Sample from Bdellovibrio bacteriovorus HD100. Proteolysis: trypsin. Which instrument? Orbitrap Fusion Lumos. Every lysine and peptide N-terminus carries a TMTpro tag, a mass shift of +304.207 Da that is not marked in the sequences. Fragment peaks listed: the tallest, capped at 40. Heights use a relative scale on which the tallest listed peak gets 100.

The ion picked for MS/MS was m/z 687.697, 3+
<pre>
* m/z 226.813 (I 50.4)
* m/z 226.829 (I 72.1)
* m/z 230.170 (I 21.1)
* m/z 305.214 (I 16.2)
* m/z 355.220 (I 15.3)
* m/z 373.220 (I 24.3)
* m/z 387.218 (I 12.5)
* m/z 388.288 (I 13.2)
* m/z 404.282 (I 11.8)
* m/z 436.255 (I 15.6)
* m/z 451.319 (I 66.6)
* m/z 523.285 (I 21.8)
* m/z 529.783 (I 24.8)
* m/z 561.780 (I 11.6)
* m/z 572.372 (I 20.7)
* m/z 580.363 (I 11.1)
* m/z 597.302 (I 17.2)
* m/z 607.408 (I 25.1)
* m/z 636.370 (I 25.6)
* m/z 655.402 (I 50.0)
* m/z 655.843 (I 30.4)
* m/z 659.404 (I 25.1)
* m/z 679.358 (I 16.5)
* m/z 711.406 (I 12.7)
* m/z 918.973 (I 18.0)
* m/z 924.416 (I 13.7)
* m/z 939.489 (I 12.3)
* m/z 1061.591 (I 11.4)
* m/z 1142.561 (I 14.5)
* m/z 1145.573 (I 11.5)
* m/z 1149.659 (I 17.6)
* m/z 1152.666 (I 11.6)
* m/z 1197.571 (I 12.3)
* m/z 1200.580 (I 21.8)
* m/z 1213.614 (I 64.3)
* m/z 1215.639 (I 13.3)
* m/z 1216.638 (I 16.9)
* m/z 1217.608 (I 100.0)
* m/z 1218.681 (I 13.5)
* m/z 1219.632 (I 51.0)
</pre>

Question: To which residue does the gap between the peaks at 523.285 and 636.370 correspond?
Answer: The peaks are 113.085 apart, matching leucine or isoleucine (L/I) with residue mass 113.084.

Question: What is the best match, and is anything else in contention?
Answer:
- M[Oxidation]ALHYGEANM[Oxidation]GVK [99%]

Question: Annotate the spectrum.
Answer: 451.319 is y1, 607.408 is y3, 523.285 is b2, 636.370 is b3, 387.218 is b4^2, 561.780 is b7^2, 597.302 is b8^2, 1061.591 is y8-CH4SO, 572.372 is b3-CH4SO, 305.214 is tag ion